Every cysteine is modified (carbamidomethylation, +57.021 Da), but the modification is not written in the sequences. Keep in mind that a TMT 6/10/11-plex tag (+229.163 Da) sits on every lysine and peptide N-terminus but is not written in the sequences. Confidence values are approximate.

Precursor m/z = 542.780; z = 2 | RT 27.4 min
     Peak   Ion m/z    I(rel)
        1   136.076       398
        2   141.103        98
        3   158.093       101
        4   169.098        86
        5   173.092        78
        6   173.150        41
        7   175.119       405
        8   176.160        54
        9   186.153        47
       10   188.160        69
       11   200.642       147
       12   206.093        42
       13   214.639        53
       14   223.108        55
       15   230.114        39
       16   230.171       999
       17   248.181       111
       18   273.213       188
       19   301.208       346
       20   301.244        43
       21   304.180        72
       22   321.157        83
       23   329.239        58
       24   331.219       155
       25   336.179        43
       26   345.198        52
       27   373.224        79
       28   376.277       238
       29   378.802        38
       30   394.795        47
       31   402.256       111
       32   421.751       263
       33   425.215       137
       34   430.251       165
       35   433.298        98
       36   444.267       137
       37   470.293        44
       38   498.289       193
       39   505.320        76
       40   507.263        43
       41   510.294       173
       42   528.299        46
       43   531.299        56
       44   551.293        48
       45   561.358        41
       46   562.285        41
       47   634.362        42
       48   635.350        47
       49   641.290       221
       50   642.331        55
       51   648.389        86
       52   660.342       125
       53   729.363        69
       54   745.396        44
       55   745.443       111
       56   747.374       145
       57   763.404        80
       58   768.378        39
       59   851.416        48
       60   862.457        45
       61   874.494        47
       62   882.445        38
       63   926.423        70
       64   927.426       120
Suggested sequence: VDSESYR (0.98)
Mods: only the fixed ones; Explained intensity: 41%; Bonds covered: 6 of 6; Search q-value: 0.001; Neutral mass: 1083.545 Da; Residues whose order the peaks leave open: none
Peaks accounted for: 175.119 [y1], 425.215 [y3], 641.290 [y5], 329.239 [b1], 444.267 [b2], 531.299 [b3], 660.342 [b4], 747.374 [b5], 158.093 [y1-17], 321.157 [y2-17], 642.331 [b4-18], 729.363 [b5-18], 301.244 [a1], 136.076 [immonium Y], 230.171 [whole tag]

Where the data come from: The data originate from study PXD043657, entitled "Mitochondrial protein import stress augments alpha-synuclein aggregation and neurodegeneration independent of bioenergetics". Species sampled: Mus musculus. The sample: material: spinal cord, Triton X-100 insoluble fraction; extract: 0.5% Triton X-100 insoluble fraction. Digest: trypsin. MS instrument: Orbitrap Fusion Lumos.